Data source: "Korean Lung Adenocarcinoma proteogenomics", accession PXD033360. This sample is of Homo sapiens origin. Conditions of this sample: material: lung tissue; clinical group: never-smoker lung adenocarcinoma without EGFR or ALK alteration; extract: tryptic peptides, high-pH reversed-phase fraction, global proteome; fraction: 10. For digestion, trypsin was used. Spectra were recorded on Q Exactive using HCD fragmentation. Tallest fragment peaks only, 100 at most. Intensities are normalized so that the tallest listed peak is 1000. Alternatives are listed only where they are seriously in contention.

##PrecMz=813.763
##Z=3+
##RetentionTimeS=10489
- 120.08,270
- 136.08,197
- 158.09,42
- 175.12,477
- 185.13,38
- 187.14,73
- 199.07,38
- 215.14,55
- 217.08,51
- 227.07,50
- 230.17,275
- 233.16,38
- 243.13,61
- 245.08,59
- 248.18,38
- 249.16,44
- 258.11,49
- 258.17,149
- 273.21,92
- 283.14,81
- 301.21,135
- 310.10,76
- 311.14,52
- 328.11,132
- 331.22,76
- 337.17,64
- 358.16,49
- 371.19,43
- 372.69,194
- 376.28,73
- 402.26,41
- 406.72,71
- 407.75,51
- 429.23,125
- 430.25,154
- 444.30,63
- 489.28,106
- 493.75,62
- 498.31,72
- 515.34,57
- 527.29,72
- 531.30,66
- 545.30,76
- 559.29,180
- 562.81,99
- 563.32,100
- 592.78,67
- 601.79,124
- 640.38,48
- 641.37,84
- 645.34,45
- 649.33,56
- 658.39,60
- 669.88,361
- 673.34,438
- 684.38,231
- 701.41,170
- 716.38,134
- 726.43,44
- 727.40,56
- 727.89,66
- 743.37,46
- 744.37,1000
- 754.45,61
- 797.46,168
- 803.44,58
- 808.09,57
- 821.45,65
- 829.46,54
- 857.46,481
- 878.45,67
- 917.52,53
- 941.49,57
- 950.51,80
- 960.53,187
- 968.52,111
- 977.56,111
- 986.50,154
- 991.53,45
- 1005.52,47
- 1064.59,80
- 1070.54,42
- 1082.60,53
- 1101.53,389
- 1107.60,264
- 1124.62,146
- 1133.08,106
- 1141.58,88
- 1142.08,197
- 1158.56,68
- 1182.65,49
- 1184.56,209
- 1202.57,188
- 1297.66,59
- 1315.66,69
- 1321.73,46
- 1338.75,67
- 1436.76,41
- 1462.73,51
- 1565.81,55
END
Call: (tmt)-AEENAIEDTIFYLGEALRR (99%)
PTMs: a TMT 6/10/11-plex tag on the N-terminus
Elemental formula: C105[13C]4H172N27[15N]O35
Calculated monoisotopic mass: 2438.2644 Da
Share of listed intensity explained: 76%
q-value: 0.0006
Organism: Homo sapiens
Neutral mass: 2438.267 Da
Matched peaks: {"120.08": "immonium F", "136.08": "immonium Y", "158.09": "y(1)-NH3", "175.12": "y(1)", "185.13": "int. AI", "187.14": "int. TI-CO", "199.07": "int. DT-H2O", "215.14": "int. TI", "217.08": "int. DT", "227.07": "int. ED-H2O", "230.17": "cleaved tag", "243.13": "int. IE", "245.08": "int. ED", "258.11": "int. GEA", "258.17": "y(4)++", "273.21": "a(1)", "283.14": "int. FY-CO", "301.21": "b(1)", "311.14": "int. FY", "331.22": "y(2)", "358.16": "int. IED", "371.19": "int. LGEA", "402.26": "a(2)", "407.75": "y(7)++", "430.25": "b(2)", "444.30": "y(3)", "489.28": "y(8)++", "498.31": "y(4)-NH3", "515.34": "y(4)", "531.30": "a(3)", "559.29": "b(3)", "562.81": "y(9)++", "563.32": "y(9)++ M+1", "645.34": "a(4)", "669.88": "y(11)++", "673.34": "b(4)", "684.38": "y(6)-NH3", "701.41": "y(6)", "716.38": "a(5)", "727.40": "y(12)++", "727.89": "y(12)++ M+1", "744.37": "b(5)", "797.46": "y(7)-NH3", "808.09": "prec-NH3+++", "829.46": "a(6)", "857.46": "b(6)", "960.53": "y(8)-NH3", "977.56": "y(8)", "986.50": "b(7)", "1005.52": "y(17)++", "1101.53": "b(8)", "1107.60": "y(9)-NH3", "1124.62": "y(9)", "1133.08": "b(18)++", "1184.56": "b(9)-H2O", "1202.57": "b(9)", "1297.66": "b(10)-H2O", "1315.66": "b(10)", "1321.73": "y(11)-NH3", "1338.75": "y(11)", "1436.76": "y(12)-NH3", "1462.73": "b(11)", "1565.81": "y(13)-NH3"}